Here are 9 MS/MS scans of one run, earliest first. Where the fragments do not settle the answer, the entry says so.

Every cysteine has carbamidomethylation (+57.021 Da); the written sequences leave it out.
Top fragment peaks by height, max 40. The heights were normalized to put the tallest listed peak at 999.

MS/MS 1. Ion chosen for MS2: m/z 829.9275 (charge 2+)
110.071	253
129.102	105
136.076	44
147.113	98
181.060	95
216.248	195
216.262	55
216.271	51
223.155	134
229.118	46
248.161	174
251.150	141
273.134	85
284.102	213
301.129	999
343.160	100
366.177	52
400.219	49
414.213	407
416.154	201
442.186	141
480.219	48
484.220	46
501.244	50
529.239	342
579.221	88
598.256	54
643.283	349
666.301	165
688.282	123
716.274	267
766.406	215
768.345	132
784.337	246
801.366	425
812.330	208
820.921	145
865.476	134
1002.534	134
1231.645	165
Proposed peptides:
1. EAGGITQHVGAYQVTK	strong, 90%
Mass error: -1.2 ppm
Order not shown by the fragments: E1-I5, T6-Q7, G10-V14
Matched peaks: immonium H at 110.071 | y_1-H2O at 129.102 | immonium Y at 136.076 | y_1 at 147.113 | y_2 at 248.161 | y_7 at 766.406 | parent-H2O^2 at 820.921 | y_8 at 865.476 | y_9 at 1002.534 | y_11 at 1231.645

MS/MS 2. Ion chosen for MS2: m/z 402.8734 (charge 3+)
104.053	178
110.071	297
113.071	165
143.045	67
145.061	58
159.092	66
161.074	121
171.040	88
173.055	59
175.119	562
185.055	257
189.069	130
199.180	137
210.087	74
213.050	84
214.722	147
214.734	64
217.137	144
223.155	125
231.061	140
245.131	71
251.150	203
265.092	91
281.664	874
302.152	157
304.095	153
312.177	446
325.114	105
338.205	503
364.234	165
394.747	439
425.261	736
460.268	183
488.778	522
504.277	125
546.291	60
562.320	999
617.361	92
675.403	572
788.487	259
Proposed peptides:
1. DN(deam)GMLLHIHR	very strong, 99%
Mass error: +0.7 ppm
Order not shown by the fragments: none
Matched peaks: immonium M at 104.053 | immonium H at 110.071 | int. N(deam)G-CO at 145.061 | int. GM-CO at 161.074 | int. N(deam)G at 173.055 | y_1 at 175.119 | int. GM at 189.069 | b_2-H2O at 213.050 | int. ML-CO at 217.137 | int. LH-CO at 223.155 | b_2 at 231.061 | int. ML at 245.131 | int. LH at 251.150 | y_4^2 at 281.664 | int. GML at 302.152 | int. N(deam)GM at 304.095 | y_2 at 312.177 | y_5^2 at 338.205 | int. LLH at 364.234 | y_6^2 at 394.747 | y_3 at 425.261 | y_7^2 at 460.268 | y_8^2 at 488.778 | y_9^2 at 546.291 | y_4 at 562.320 | y_5 at 675.403 | y_6 at 788.487

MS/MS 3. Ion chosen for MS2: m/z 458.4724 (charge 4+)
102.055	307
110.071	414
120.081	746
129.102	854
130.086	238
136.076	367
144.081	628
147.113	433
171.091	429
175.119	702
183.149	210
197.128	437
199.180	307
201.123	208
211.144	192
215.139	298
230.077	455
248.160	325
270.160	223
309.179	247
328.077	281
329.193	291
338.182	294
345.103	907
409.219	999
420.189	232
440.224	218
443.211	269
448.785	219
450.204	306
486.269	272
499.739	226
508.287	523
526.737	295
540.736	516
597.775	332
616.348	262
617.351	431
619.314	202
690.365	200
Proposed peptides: no confident match

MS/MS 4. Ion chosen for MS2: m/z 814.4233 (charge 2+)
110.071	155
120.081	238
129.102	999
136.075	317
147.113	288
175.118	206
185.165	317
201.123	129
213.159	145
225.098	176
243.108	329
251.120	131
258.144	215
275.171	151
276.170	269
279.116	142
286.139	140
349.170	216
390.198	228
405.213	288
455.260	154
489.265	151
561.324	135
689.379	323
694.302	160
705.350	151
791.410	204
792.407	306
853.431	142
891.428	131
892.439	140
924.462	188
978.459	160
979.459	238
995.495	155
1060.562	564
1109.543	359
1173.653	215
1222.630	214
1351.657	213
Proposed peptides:
1. FKEINAAYEVLSDK isolated at M+1	very strong, 99%
Order not shown by the fragments: F1-K2, Y8-E9, V10-L11, S12-D13
Matched peaks: immonium F at 120.081 | y_1-H2O at 129.102 | immonium Y at 136.075 | y_1 at 147.113 | b_2 at 276.170 | y_3 at 349.170 | b_3 at 405.213 | y_5 at 561.324 | y_7 at 853.431 | y_8 at 924.462 | y_9 at 995.495 | y_10 at 1109.543 | y_11 at 1222.630 | y_12 at 1351.657

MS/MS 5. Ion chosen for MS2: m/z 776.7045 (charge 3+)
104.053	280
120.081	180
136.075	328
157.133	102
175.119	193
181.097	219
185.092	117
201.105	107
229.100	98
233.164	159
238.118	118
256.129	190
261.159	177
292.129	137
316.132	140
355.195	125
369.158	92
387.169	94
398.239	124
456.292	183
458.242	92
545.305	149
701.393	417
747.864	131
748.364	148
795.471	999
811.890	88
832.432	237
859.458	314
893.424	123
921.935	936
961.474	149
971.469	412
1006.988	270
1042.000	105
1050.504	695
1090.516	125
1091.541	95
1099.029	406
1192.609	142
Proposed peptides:
1. MPSAVGYQPTLAEEMGVLQER and a sodium ion in place of a proton (+21.982 Da), position not fixed by the fragments	strong, 90%
Matched peaks: immonium M at 104.053 | immonium Y at 136.075 | y_1 at 175.119 | int. PS at 185.092 | a_2 at 201.105 | b_2 at 229.100 | int. PSA-H2O at 238.118 | int. PSA at 256.129 | int. YQ at 292.129 | b_3 at 316.132 | int. PSAV at 355.195 | b_4-H2O at 369.158 | b_4 at 387.169 | int. GVLQ at 398.239 | y_4 at 545.305 | y_6 at 701.393 | y_13^2 at 747.864 | y_13^2 13C at 748.364 | y_14^2 at 811.890 | y_7 at 832.432 | y_15^2 at 893.424 | y_16^2 at 921.935 | y_8 at 961.474 | y_17^2 at 971.469 | y_18^2 at 1006.988 | y_19-NH3^2 at 1042.000 | y_19^2 at 1050.504 | y_20-NH3^2 at 1090.516 | y_20^2 at 1099.029

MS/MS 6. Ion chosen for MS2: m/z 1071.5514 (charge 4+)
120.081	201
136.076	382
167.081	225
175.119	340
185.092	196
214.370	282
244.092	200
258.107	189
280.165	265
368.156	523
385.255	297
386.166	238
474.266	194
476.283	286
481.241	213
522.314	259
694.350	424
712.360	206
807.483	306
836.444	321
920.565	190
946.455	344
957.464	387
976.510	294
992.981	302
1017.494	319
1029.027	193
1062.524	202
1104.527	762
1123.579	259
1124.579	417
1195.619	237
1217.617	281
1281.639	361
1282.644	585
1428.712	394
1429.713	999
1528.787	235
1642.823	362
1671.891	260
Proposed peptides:
1. VAPSLPENVEVNELGENRSEVIAYPFESGYAITLAHPLR isolated at M+2	weak, 45%
2. VAPSLPEN(deam)VEVNELGENRSEVIAYPFESGYAITLAHPLR isolated at M+1	very weak, 5%
3. VAPSLPENVEVN(deam)ELGENRSEVIAYPFESGYAITLAHPLR isolated at M+1	very weak, 5%
4. VAPSLPENVEVNELGEN(deam)RSEVIAYPFESGYAITLAHPLR isolated at M+1	very weak, 5%
The extra dalton could be deamidation or an isotope peak.
Matched peaks for the first candidate: immonium F at 120.081 | immonium Y at 136.076 | y_1 at 175.119 | y_3 at 385.255 | y_4 at 522.314 | y_7 at 807.483 | y_15^2 at 836.444 | y_8 at 920.565 | y_15 at 1671.891

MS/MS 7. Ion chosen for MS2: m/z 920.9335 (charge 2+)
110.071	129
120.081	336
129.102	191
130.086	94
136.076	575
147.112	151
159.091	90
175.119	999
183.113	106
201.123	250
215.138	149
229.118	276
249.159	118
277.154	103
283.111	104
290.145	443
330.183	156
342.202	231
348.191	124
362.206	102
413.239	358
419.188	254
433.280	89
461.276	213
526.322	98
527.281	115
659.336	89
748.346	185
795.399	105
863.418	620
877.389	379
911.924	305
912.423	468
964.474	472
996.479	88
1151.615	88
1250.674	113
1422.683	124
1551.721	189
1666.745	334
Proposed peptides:
1. DIIAILGMDELSEEDR + a sodium ion in place of a proton (+21.982 Da) (site open)	strong, 90%
Matched peaks: y_1 at 175.119 | a_2 at 201.123 | b_2 at 229.118 | y_2 at 290.145 | b_3 at 342.202 | b_4 at 413.239 | y_3 at 419.188 | b_5 at 526.322 | y_6 at 748.346 | y_15^2 at 863.418 | y_7 at 877.389 | parent-H2O^2 at 911.924 | parent-NH3^2 at 912.423 | b_9 at 964.474 | b_13 at 1422.683 | b_14 at 1551.721 | b_15 at 1666.745

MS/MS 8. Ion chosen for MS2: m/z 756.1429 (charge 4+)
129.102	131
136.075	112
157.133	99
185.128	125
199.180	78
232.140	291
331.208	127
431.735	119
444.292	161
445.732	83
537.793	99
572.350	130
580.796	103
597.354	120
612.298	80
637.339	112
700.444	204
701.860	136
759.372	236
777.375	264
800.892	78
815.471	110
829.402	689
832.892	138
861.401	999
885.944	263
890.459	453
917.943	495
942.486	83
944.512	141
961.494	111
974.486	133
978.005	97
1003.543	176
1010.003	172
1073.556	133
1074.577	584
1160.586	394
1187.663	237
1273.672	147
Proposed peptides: no confident match

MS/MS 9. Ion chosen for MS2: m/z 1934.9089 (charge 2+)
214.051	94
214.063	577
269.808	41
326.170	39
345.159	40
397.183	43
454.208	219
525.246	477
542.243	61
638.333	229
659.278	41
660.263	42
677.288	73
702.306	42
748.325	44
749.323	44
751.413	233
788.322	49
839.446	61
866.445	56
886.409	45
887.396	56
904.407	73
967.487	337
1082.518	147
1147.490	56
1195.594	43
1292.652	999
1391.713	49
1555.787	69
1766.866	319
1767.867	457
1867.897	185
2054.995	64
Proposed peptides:
1. AKQYN(deam)AGVQDYRQTYWQPDYVPLDTDLLACFK isolated at M+1	very weak, 30%
2. AKQYNAGVQ(deam)DYRQTYWQPDYVPLDTDLLACFK isolated at M+1	very weak, 15%
3. AKQYNAGVQDYRQTYWQPDYVPLDTDLLACFK isolated at M+2	very weak, 15%
4. AKQYNAGVQDYRQ(deam)TYWQPDYVPLDTDLLACFK isolated at M+1	very weak, 10%
The extra dalton could be deamidation or an isotope peak.
Matched peaks for the first candidate: int. PLD at 326.170 | int. LAC at 345.159 | y_3 at 454.208 | y_4 at 525.246 | int. PLDTD at 542.243 | y_5 at 638.333 | y_6 at 751.413 | y_7 at 866.445 | y_8 at 967.487 | y_9 at 1082.518 | y_10 at 1195.594 | y_11 at 1292.652 | y_12 at 1391.713 | y_15 at 1766.866 | y_15 13C at 1767.867

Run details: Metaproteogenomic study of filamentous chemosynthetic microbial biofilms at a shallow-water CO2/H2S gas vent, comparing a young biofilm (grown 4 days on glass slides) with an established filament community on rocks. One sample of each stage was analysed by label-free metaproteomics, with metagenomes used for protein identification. The sample: organism: microbial mat metagenome (Epsilon- and Gammaproteobacteria); material: filamentous microbial biofilm; setting: shallow-water marine gas vent, about 3 m depth; extract: total protein, Laemmli buffer and urea, in-gel trypsin digest; method: label-free nanoLC-MS/MS, C18, Q Exactive HF, data-dependent acquisition. The sample was digested using trypsin.